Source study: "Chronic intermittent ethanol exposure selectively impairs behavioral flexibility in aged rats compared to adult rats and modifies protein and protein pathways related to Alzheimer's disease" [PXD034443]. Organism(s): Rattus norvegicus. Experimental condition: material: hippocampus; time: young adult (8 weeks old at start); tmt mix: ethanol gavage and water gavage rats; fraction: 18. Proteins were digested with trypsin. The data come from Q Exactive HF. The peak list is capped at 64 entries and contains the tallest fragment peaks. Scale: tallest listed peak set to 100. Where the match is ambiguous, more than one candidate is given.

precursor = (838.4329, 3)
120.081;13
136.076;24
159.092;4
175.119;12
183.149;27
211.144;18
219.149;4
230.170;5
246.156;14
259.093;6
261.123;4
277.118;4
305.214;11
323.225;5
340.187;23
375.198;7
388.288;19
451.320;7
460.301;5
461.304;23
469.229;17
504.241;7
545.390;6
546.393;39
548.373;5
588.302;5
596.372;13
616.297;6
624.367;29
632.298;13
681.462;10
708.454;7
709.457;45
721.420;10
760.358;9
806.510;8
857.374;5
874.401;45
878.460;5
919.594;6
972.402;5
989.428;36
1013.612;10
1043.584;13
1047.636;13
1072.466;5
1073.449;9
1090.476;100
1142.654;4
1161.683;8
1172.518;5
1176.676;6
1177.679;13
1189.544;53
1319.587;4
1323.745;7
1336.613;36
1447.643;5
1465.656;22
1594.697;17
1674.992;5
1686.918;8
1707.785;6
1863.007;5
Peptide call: LK(tmtpro)YPLEEFVTDNQQEEAR
Estimated probability: 0.98
Modified residues: a TMTpro tag on K2; Elemental formula: C105[13C]7H174N26[15N]2O37; Calculated monoisotopic mass: 2512.2770 Da; Intensity explained: 77%; Backbone bonds with an ion: 16 of 17; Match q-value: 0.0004; Protein match: 4-aminobutyrate aminotransferase, mitochondrial (Abat, P50554); Residues: 251-268; Precursor neutral mass: 2512.277 Da; Order not fixed by the main ion series: L1-K2
Assigned peaks:
m/z 120.081: imm(F)
m/z 136.076: imm(Y)
m/z 175.119: y1+
m/z 183.149: internal PL-CO
m/z 211.144: internal PL
m/z 246.156: y2+
m/z 259.093: internal EE
m/z 261.123: internal YP
m/z 277.118: internal EF
m/z 305.214: whole tag
m/z 340.187: internal PLE
m/z 375.198: y3+
m/z 460.301: b5++
m/z 469.229: internal PLEE
m/z 504.241: y4+
m/z 546.393: b2+
m/z 596.372: internal K(tmtpro)Y
m/z 616.297: internal PLEEF
m/z 632.298: y5+
m/z 681.462: a3+
m/z 709.457: b3+
m/z 760.358: y6+
m/z 806.510: b4+
m/z 857.374: y7-NH3+
m/z 874.401: y7+
m/z 919.594: b5+
m/z 972.402: y8-NH3+
m/z 989.428: y8+
m/z 1072.466: y9-H2O+
m/z 1073.449: y9-NH3+
m/z 1090.476: y9+
m/z 1172.518: y10-NH3+
m/z 1177.679: b7+
m/z 1189.544: y10+
m/z 1319.587: y11-NH3+
m/z 1336.613: y11+
m/z 1447.643: y12-H2O+
m/z 1465.656: y12+
m/z 1594.697: y13+
m/z 1707.785: y14+